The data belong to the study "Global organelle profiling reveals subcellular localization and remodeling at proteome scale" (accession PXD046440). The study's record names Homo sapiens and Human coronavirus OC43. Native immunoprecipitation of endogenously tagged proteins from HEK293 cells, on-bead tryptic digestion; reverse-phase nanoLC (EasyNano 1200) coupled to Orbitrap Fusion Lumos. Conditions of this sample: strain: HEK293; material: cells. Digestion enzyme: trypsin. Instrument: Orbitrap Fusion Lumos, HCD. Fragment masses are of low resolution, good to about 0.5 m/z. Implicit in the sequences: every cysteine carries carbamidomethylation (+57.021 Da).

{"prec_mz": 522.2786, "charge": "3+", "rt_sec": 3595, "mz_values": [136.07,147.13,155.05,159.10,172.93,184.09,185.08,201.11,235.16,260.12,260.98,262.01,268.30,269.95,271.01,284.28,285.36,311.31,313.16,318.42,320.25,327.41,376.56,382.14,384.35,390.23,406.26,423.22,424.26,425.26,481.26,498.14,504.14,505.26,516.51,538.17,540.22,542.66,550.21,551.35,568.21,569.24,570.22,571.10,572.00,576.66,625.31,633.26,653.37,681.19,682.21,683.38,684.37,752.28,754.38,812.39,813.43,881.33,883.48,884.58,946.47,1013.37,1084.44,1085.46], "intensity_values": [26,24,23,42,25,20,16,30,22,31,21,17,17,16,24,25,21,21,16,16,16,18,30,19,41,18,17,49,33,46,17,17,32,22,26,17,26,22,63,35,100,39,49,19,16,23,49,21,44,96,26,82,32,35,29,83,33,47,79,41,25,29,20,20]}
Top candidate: PGINVASDWSIHLR (prob. 99%)
Formula: C70H109N21O20
Monoisotopic mass: 1563.8158 Da
Mass error: -1.2 ppm
Explained intensity: 21%
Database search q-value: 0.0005
Organism: Homo sapiens
Matched peaks:
155.05: b2
159.10: Imm-W
268.30: b3
311.31: b7-18(2+)
313.16: y5(2+)
320.25: b7(2+)
382.14: b4
406.26: y6(2+)
425.26: y3
481.26: b5
516.51: precursor-18(3+)
538.17: y4
542.66: y9(2+)
625.31: y5
754.38: b8
1013.37: y8
1084.44: y9